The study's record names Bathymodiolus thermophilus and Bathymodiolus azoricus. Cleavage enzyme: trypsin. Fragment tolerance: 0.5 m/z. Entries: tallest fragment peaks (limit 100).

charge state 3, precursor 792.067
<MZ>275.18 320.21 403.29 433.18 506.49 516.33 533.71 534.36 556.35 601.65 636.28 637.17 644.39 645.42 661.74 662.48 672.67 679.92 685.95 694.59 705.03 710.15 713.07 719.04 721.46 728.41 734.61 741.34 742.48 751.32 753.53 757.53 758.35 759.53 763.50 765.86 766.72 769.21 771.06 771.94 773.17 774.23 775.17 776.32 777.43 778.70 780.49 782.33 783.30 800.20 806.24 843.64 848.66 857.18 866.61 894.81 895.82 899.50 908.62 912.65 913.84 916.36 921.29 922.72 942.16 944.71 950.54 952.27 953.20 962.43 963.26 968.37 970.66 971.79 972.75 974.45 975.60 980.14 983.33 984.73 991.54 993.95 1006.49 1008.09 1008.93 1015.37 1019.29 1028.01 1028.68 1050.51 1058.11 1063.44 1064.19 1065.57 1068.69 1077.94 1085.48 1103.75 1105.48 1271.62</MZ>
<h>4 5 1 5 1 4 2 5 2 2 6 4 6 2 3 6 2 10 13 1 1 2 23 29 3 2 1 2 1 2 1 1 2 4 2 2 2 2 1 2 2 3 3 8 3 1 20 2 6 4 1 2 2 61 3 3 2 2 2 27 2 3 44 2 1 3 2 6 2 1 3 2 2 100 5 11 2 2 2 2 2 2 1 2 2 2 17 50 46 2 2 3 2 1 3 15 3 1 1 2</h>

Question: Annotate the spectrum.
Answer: 320.21 [b3], 433.18 [b4], 516.33 [b5-H2O], 534.36 [b5], 644.39 [b6-H2O], 645.42 [b6-H2O iso1], 662.48 [b6], 679.92 [y18-H2O+++], 685.95 [y18+++], 719.04 [y19+++], 776.32 [b7], 777.43 [b7 iso1], 857.18 [y15++], 899.50 [y8-NH3], 921.29 [y16++], 971.79 [y17++], 1019.29 [y18-H2O++], 1028.01 [y18++], 1077.94 [y19++]

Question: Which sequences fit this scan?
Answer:
#1 GYVLTQNPDDAHFMLQANVLK | near certain

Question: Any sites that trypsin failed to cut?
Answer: No.

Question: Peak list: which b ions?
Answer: b3, b4, b5, b6 and b7.

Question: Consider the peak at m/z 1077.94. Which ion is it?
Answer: m/z 1077.94 is labelled y19++, which refers to the last 19 residues (VLTQNPDDAHFMLQANVLK), charge 2+.